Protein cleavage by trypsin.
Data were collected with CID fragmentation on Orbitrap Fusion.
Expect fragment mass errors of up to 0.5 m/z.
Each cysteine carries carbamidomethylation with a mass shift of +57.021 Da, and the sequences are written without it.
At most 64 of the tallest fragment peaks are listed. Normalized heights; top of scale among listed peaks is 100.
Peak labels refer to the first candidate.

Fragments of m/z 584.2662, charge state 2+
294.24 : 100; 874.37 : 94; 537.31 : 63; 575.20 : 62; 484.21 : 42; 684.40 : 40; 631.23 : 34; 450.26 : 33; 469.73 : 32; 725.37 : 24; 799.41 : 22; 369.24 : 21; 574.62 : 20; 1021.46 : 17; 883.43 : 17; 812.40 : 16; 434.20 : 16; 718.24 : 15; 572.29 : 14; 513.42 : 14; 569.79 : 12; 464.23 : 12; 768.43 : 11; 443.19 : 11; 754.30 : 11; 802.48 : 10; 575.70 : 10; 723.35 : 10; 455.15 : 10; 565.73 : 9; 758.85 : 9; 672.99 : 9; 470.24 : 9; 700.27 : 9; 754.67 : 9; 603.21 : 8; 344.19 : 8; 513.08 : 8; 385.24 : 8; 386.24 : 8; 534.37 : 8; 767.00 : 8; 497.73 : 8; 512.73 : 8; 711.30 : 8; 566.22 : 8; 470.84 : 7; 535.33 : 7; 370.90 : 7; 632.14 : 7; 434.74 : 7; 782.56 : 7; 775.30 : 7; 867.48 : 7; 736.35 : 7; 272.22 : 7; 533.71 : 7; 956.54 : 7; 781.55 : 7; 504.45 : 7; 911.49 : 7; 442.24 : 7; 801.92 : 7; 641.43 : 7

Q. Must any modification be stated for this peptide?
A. Yes, report cyclisation to pyroglutamate on the N-terminus.

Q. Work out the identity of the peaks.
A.
- 294.24: y2 +FK
- 450.26: y4 +GV
- 537.31: y5 +S
- 684.40: y6 +F
- 799.41: y7 +D
- 369.24: b4
- 484.21: b5 +D
- 631.23: b6 +F
- 718.24: b7 +S
- 775.30: b8 +G
- 874.37: b9 +V
- 1021.46: b10 +F
- 700.27: b7-H2O
- 603.21: a6
- 575.20: precursor-H2O++
- 632.14: b6 13C

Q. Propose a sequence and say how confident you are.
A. (pyro)-QAADDFSGVFK (near certain, 99%)

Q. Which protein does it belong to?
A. Uncharacterized protein (AB1Y20_015497, A0AB34JXC7), residues 12 to 22.

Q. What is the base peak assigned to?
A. The annotation at m/z 294.24 is y2, which stands for the last 2 residues (FK), charge 1+.

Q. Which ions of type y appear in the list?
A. y2, y4, y5, y6 and y7.